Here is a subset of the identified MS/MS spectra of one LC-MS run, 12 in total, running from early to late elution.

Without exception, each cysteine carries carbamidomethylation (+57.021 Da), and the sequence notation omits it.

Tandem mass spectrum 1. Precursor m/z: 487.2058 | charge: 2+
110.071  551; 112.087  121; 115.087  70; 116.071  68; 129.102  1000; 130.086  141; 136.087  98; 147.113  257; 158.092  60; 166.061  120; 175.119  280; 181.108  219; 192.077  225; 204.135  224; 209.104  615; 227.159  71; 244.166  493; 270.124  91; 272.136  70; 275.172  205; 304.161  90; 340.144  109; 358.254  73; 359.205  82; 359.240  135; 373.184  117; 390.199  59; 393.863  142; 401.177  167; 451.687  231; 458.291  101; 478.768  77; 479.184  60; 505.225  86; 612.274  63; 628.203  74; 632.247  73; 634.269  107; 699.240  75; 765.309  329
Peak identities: y1 at 147.113; y2 at 204.135; y3 at 275.172; y4 at 390.199; y5 at 505.225; y6 at 634.269; y7 at 765.309; y8^2 at 451.687; b2 at 209.104; b3 at 340.144; b6 at 699.240; y1-18 at 129.102; y1-17 at 130.086; a2 at 181.108; imm H at 110.071
Possible identities: {"AHMEDDAGK": "confident"}
Modified residues: none
Chemical formula: C38H60N12O16S
Bonds covered: 8 of 8
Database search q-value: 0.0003

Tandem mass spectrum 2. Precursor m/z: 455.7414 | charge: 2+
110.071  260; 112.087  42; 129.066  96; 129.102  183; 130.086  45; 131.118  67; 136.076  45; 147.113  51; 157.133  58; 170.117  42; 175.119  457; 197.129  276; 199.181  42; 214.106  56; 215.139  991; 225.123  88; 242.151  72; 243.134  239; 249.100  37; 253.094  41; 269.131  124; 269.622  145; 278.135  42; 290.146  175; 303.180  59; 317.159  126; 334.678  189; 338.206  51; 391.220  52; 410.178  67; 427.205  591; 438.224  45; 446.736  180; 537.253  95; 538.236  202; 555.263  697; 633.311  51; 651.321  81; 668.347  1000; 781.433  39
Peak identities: y1 at 175.119; y2 at 290.146; y3 at 427.205; y4 at 555.263; y4^2 at 278.135; y5 at 668.347; y5^2 at 334.678; y6 at 781.433; y6^2 at 391.220; b2 at 243.134; y3-17 at 410.178; y4-18 at 537.253; y4-17 at 538.236; y4-18^2 at 269.131; y4-17^2 at 269.622; y5-17 at 651.321; b2-18 at 225.123; b3-18 at 338.206; a2 at 215.139; prec-18^2 at 446.736; int. LQ at 242.151; int. HD at 253.094; imm H at 110.071; imm R-17 at 112.087
Possible identities: {"EILQHDR": "confident"}
Modified residues: none
Chemical formula: C38H63N13O13
Bonds covered: 6 of 6
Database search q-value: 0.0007

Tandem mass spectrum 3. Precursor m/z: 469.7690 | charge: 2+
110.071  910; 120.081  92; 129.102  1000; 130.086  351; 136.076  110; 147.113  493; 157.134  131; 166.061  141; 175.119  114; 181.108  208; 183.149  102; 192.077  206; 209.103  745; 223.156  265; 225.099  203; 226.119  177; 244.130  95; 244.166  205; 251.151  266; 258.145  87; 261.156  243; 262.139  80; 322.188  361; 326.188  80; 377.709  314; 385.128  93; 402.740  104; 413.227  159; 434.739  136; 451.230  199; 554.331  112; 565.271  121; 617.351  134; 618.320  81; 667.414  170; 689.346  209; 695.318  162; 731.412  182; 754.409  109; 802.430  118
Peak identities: y1 at 147.113; y5 at 617.351; y6 at 754.409; y6^2 at 377.709; y7^2 at 413.227; b3 at 322.188; b4 at 451.230; b4^2 at 226.119; y1-18 at 129.102; y1-17 at 130.086; y2-18 at 258.145; a2 at 157.134; imm H at 110.071
Possible identities: {"IAHEIVEK": "confident"}
Modified residues: none
Chemical formula: C42H71N11O13
Bonds covered: 5 of 7
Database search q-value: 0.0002

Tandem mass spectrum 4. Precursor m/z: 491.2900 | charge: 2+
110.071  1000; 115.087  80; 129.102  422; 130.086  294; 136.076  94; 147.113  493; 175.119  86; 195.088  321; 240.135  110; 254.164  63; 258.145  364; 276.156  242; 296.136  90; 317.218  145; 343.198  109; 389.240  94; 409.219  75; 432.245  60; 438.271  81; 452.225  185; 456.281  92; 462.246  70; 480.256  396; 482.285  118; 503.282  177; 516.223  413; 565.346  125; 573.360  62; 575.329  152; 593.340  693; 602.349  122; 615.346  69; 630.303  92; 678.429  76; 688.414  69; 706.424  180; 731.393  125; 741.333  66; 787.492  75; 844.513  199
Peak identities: y1 at 147.113; y2 at 276.156; y3 at 389.240; y5 at 573.360; y7 at 787.492; y8 at 844.513; b2 at 195.088; b3 at 296.136; b4 at 409.219; b5 at 480.256; b6 at 593.340; b7 at 706.424; y1-18 at 129.102; y1-17 at 130.086; y2-18 at 258.145; b5-18 at 462.246; b6-18 at 575.329; b7-18 at 688.414; a6 at 565.346; a7 at 678.429; prec-18^2 at 482.285; int. GTIA at 343.198; imm H at 110.071
Possible identities: {"HGTIALIEK": "confident"}
Modified residues: none
Chemical formula: C44H76N12O13
Bonds covered: 8 of 8
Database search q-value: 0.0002
Likely interfering peptide: RPM[Oxidation]DPQEVADGLK [z=3] - y3 at 317.218; y4 at 432.245; y5 at 503.282; b4 at 516.223; y6 at 602.349; y7 at 731.393; b6 at 741.333

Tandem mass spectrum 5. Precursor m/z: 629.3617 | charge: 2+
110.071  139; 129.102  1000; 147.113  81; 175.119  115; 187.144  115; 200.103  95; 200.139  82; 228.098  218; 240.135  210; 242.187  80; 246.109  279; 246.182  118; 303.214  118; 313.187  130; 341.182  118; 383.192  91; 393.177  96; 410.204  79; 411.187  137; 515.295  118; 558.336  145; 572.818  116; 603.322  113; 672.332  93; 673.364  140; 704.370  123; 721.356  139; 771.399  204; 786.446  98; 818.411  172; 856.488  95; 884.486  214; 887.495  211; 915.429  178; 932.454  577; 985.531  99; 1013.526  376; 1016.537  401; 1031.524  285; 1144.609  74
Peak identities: y1 at 175.119; y6 at 558.336; y7 at 673.364; y8 at 786.446; y9 at 887.495; y10 at 1016.537; y11^2 at 572.818; b2 at 242.187
Possible identities: {"LKETLDAGLAAR": "confident"}
Modified residues: none
Chemical formula: C54H96N16O18
Bonds covered: 7 of 11
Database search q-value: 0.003

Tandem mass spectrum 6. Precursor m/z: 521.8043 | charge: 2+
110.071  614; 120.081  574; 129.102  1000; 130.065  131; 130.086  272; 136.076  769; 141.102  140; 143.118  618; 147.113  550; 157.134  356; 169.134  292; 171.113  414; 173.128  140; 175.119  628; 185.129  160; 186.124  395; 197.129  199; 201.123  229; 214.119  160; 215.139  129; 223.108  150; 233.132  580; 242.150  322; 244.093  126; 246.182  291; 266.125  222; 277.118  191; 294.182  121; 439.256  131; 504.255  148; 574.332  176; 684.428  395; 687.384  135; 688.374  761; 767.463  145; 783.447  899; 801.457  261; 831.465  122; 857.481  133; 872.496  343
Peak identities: y1 at 175.119; y5 at 574.332; y6 at 688.374; y7 at 801.457; y8 at 872.496; b2 at 171.113; b3 at 242.150; y7-18 at 783.447; a2 at 143.118
Possible identities: {"GIAINSLQAR": "confident"}
Modified residues: none
Chemical formula: C44H79N15O14
Bonds covered: 5 of 9
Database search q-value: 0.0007

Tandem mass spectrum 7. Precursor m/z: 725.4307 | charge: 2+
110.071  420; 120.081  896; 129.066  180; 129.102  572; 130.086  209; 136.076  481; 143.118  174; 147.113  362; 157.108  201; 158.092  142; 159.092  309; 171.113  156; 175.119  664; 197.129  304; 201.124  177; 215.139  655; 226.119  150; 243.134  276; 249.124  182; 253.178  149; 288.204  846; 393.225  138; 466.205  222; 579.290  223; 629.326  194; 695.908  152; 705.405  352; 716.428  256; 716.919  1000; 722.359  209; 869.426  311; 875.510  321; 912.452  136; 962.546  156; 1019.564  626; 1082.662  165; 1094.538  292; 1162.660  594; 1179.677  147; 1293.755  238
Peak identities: y1 at 175.119; y2 at 288.204; y10 at 1082.662; y12 at 1293.755; b11 at 1162.660; y1-18 at 157.108; y1-17 at 158.092; y11-17 at 1179.677; prec-18^2 at 716.428; prec-17^2 at 716.919
Possible identities: {"RPNPLGLSVVELR": "fairly confident"}
Modified residues: none
Chemical formula: C64H112N20O18
Bonds covered: 4 of 12
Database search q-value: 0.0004

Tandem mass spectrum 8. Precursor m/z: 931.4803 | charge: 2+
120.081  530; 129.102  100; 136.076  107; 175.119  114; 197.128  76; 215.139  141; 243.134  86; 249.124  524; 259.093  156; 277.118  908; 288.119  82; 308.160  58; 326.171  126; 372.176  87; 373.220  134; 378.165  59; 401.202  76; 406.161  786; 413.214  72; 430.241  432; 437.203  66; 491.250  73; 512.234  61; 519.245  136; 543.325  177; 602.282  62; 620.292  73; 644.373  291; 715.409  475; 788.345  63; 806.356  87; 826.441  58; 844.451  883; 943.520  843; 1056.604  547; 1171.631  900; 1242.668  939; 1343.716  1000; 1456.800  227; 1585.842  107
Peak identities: y1 at 175.119; y3 at 373.220; y4 at 430.241; y5 at 543.325; y6 at 644.373; y7 at 715.409; y8 at 844.451; y9 at 943.520; y10 at 1056.604; y11 at 1171.631; y12 at 1242.668; y13 at 1343.716; y14 at 1456.800; y15 at 1585.842; b2 at 277.118; b3 at 406.161; b4 at 519.245; b5 at 620.292; b7 at 806.356; y4-17 at 413.214; y8-18 at 826.441; b5-18 at 602.282; b7-18 at 788.345; a2 at 249.124; a3 at 378.165; a4 at 491.250; int. LT-18 at 197.128; int. LT at 215.139; int. EL at 243.134; int. EE at 259.093; int. TAD at 288.119; int. EEL at 372.176; int. LTAD at 401.202; imm F at 120.081
Possible identities: {"FEELTADLVEATLGPTR": "confident"}
Modified residues: none
Chemical formula: C82H132N20O29
Bonds covered: 14 of 16
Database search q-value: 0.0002

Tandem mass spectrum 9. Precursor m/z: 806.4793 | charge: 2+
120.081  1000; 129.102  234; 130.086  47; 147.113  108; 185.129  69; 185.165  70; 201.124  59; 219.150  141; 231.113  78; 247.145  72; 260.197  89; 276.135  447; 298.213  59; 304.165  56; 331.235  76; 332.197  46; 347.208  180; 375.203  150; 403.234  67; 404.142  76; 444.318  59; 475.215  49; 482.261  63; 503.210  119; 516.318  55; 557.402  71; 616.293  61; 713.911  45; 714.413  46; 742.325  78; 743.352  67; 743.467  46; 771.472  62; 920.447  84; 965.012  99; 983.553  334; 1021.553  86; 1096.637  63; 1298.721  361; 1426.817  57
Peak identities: y7 at 771.472; y9 at 983.553; y10 at 1096.637; y13^2 at 714.413; b2 at 185.129; b3 at 298.213; b5 at 516.318; int. IFA at 332.197; imm F at 120.081
Possible identities: {"AIIFALPDTVPTVVR": "fairly confident"}
Modified residues: none
Chemical formula: C76H126N18O20
Bonds covered: 5 of 14
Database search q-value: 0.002
Likely interfering peptide: AGFVISDSNVKPEDTLADILALK [z=3] - y1 at 147.113; y2 at 260.197; b3 at 276.135; y3 at 331.235; b4 at 375.203; y4 at 444.318; y5 at 557.402; y7 at 743.467; y12 at 1298.721; y13 at 1426.817

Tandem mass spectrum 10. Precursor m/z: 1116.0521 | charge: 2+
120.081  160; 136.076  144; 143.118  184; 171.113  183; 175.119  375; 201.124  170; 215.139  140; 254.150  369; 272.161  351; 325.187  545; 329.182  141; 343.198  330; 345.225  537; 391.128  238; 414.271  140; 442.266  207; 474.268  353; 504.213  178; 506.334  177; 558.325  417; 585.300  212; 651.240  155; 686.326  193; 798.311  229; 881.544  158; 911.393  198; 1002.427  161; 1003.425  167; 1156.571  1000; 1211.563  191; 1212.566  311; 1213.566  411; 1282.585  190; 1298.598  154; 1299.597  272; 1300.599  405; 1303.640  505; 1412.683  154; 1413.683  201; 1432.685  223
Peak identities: y4 at 506.334; y9 at 1156.571; y10 at 1303.640; y11 at 1432.685; b2 at 171.113; b3 at 272.161; b4 at 343.198; b5 at 442.266; b3-18 at 254.150; b4-18 at 325.187; a2 at 143.118; a5 at 414.271; int. IT at 215.139; int. CTE at 391.128; int. PYCTEF at 798.311; imm F at 120.081; imm Y at 136.076
Possible identities: {"GITAVEDLEFPYCTEFLVK": "confident"}
Modified residues: only the fixed ones
Chemical formula: C103H155N21O32S
Bonds covered: 8 of 18
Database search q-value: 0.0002

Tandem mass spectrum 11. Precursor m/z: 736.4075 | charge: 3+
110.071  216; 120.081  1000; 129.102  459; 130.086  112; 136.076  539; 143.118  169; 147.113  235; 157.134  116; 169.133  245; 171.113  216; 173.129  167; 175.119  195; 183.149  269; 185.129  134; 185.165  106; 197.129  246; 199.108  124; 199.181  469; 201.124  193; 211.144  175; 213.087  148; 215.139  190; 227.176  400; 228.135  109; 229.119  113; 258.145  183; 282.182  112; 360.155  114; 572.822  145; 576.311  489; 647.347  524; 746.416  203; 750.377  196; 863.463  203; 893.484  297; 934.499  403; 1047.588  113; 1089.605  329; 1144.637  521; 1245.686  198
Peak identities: y1 at 175.119; y6 at 576.311; y7 at 647.347; y8 at 746.416; y9 at 893.484; y11 at 1089.605; b3 at 258.145; int. VAG at 228.135; imm F at 120.081; imm Y at 136.076
Possible identities: {"TGVLTPTAYLTPVFVAGSTVGR": "fairly confident"}
Modified residues: none
Chemical formula: C101H163N25O30
Bonds covered: 7 of 21
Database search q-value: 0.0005

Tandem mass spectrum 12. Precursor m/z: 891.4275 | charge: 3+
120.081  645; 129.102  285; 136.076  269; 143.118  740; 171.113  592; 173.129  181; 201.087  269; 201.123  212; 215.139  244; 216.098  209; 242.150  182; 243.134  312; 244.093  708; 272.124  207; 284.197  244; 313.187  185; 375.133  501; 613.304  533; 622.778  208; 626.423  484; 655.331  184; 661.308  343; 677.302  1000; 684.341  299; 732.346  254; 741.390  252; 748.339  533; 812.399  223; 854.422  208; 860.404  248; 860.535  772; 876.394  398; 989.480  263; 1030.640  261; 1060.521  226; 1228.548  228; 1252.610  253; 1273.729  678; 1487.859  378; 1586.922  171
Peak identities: y6 at 677.302; y7 at 748.339; y8 at 876.394; y9 at 989.480; y10 at 1060.521; b2 at 244.093; b3 at 375.133; b11 at 1228.548; y6-64 at 613.304; y7-64 at 684.341; y8-64 at 812.399; a2 at 216.098; int. AEA at 272.124; int. LQA at 313.187; int. PSDELL at 655.331
Possible identities: {"NEMPSDELLQAIAEAAIQAPSGM[Oxidation]NR": "fairly confident"}
Modified residues: oxidation on M23
Chemical formula: C110H182N32O41S2
Bonds covered: 8 of 24
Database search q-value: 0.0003

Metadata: The protein sample was treated with trypsin for digestion. These are HCD spectra acquired on Orbitrap Exploris 480.